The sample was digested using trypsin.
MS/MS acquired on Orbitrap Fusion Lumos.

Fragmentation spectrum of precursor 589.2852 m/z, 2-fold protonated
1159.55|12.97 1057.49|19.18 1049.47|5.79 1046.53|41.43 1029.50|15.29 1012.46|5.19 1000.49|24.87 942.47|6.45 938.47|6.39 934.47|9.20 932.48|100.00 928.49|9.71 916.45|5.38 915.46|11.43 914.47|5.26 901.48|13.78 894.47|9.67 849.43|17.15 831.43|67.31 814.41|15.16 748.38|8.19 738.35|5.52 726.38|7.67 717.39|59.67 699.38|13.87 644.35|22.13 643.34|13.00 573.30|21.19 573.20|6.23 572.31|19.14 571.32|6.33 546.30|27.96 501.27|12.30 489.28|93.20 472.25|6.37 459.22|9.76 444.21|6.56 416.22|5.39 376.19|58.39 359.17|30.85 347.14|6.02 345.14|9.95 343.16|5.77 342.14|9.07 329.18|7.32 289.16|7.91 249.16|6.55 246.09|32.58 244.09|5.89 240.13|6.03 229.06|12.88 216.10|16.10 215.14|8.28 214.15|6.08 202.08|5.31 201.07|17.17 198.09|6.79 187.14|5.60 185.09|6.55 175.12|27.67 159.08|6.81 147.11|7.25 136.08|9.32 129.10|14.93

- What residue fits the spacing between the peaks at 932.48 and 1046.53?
  The residue mass of asparagine (N) is 114.04, which matches the gap of 114.05.

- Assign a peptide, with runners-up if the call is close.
  MNTNEVISNR - firm, 99%

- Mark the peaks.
  175.12 y1 +R
289.16 y2 +N
376.19 y3 +S
489.28 y4 +I
717.39 y6 +EV
831.43 y7 +N
416.22 y7^2+
932.48 y8 +T
1046.53 y9 +N
246.09 b2 +MN
347.14 b3 +T
359.17 y3-NH3
472.25 y4-NH3
571.32 y5-NH3
699.38 y6-H2O
814.41 y7-NH3
914.47 y8-H2O
1029.50 y9-NH3
229.06 b2-NH3
573.20 b5-NH3
198.09 int. NT-H2O
202.08 int. SN
216.10 int. NT
244.09 int. NE
343.16 int. NEV
345.14 int. TNE
444.21 int. TNEV

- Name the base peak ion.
  That's y8 at m/z 932.48, in other words the last 8 residues (TNEVISNR), charge 1+.